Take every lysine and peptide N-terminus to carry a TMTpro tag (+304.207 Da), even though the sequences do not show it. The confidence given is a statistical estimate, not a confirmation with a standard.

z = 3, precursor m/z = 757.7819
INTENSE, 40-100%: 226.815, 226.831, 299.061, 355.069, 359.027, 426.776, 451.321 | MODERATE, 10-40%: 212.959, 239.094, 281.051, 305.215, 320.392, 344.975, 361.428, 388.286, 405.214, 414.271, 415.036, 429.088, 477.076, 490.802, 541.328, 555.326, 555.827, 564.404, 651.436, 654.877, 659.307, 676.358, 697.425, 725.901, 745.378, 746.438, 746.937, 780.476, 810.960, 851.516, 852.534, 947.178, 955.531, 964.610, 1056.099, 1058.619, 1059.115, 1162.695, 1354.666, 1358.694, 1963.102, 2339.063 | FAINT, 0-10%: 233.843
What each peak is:
305.215  tag ion
426.776  b2++
451.321  y1
490.802  b3++
555.326  b4++
555.827  b4++ isotope
564.404  y2
651.436  y3
746.438  b8++
780.476  y4
810.960  b9++
851.516  y5
964.610  y6
1162.695  y8
Ranked matches:
1. KDQEPTLAESLK, 0.99
Modified residues: only the fixed ones | Formula: C82[13C]21H174N18[15N]6O31 | Mass error: -2.8 ppm | Share of listed intensity explained: 30% | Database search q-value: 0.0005

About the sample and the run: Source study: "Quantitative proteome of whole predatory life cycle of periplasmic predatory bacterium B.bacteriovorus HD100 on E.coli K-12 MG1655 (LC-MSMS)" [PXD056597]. Species: Bdellovibrio bacteriovorus HD100. Sample details: strain: HD100 and K-12 MG1655; material: cell pellet; genotype: wild type; medium: Ca/HEPES buffer. Protein digestion was performed with trypsin. Data acquired on Orbitrap Fusion Lumos.